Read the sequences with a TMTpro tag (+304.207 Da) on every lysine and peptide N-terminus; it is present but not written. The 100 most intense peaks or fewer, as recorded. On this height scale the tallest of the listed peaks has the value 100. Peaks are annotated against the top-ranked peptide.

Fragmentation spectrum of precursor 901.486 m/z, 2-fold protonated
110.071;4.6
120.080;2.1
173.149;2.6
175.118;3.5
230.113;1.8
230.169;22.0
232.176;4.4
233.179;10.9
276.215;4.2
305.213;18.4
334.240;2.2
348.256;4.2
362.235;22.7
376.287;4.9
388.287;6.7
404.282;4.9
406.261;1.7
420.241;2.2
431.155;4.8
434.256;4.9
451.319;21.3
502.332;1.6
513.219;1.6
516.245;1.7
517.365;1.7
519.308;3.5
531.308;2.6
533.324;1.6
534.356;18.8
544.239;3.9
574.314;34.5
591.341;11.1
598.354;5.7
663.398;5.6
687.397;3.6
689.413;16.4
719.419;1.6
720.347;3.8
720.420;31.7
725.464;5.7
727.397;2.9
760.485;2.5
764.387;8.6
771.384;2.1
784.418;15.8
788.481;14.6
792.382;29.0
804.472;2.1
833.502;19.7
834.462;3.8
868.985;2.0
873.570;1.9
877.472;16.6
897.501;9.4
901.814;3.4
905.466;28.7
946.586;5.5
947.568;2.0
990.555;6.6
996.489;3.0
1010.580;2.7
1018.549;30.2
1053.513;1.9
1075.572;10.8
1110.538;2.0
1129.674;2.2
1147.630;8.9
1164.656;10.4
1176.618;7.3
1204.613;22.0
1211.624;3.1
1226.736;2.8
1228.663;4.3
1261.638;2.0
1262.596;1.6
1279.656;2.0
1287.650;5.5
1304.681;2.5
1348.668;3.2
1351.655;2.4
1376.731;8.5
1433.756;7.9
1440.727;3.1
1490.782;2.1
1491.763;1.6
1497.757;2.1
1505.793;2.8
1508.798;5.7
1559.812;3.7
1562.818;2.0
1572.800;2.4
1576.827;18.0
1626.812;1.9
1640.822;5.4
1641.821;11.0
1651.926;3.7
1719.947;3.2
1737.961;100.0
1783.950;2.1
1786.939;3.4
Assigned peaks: y1+ +K (451.32), y2+ +M[Oxidation] (598.35), y3+ +E (727.40), y4+ +G (784.42), y5+ +L (897.50), y6+ +I (1010.58), y7+ +W[Dioxidation] (1228.66), y9+ +PD (1440.73), b1+ +G (362.24), b3+ +PD (574.31), b4+ +W[Dioxidation] (792.38), b5+ +I (905.47), b6+ +L (1018.55), b7+ +G (1075.57), b8+ +E (1204.61), b9+ +M[Oxidation] (1351.66), y2-CH4SO+ (534.36), y3-CH4SO+ (663.40), y4-CH4SO+ (720.42), y5-CH4SO+ (833.50), y6-CH4SO+ (946.59), y7-CH4SO+ (1164.66), y7-NH3+ (1211.62), y9-CH4SO+ (1376.73), b9-CH4SO+ (1287.65), a1+ (334.24), a4+ (764.39), a5+ (877.47), a6+ (990.56), a8+ (1176.62), int PDW[Dioxidation] (431.16), int PDW[Dioxidation]I (544.24), cleaved tag (305.21)
Peptide call: GPDW[Dioxidation]ILGEM[Oxidation]K
Assignment confidence: very likely
Mods: dioxidation on W4 and oxidation on M9; Molecular formula: C68[13C]14H130N14[15N]4O24S; Share of listed intensity explained: 52%; Bond coverage: 8 of 9; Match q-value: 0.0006; Residues the ladder does not order: P2-D3

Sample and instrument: The biological source of the sample is Mus musculus. Conditions of this sample: strain: C57BL/6J; genotype: wild type; mixed in run: ages 6, 15, 24 and 30 months. enzyme=trypsin. Data acquired on Orbitrap Fusion Lumos.